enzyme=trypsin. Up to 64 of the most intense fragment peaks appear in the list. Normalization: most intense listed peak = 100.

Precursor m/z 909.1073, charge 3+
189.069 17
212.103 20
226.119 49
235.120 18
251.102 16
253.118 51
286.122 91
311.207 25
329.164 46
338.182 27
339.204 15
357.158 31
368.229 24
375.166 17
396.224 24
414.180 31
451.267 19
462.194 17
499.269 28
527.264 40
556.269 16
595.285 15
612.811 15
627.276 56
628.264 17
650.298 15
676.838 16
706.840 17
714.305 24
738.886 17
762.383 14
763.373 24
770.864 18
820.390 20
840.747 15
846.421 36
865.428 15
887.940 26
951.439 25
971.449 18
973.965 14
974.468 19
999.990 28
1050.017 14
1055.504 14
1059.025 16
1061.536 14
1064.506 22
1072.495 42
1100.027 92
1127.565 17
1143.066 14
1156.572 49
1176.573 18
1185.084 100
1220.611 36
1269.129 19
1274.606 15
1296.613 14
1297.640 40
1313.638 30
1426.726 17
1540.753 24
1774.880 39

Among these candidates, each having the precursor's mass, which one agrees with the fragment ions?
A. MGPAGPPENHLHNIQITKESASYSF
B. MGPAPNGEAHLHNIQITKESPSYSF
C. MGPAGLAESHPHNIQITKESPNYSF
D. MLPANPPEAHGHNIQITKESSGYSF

Answer: C

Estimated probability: 99%
Fragment assignments: 253.118: y2, 627.276: y5, 714.305: y6, 971.449: y8, 1072.495: y9, 1313.638: y11, 1426.726: y12, 1774.880: y15, 887.940: y15^2, 999.990: y17^2, 1064.506: y18^2, 1100.027: y19^2, 1156.572: y20^2, 1185.084: y21^2, 1220.611: y22^2, 1269.129: y23^2, 846.421: y23^3, 1297.640: y24^2, 865.428: y24^3, 189.069: b2, 286.122: b3, 357.158: b4, 414.180: b5, 527.264: b6, 951.439: b10, 650.298: b13^2, 706.840: b14^2, 1540.753: b15, 770.864: b15^2, 1050.017: b20^2, 1296.613: y11-NH3, 762.383: y13-NH3^2, 1055.504: y18-H2O^2, 1176.573: y21-NH3^2, 329.164: a4, 499.269: a6, 212.103: int PN, 226.119: int GPA, 235.120: int HP, 251.102: int YS, 339.204: int PAGL, 375.166: int PNY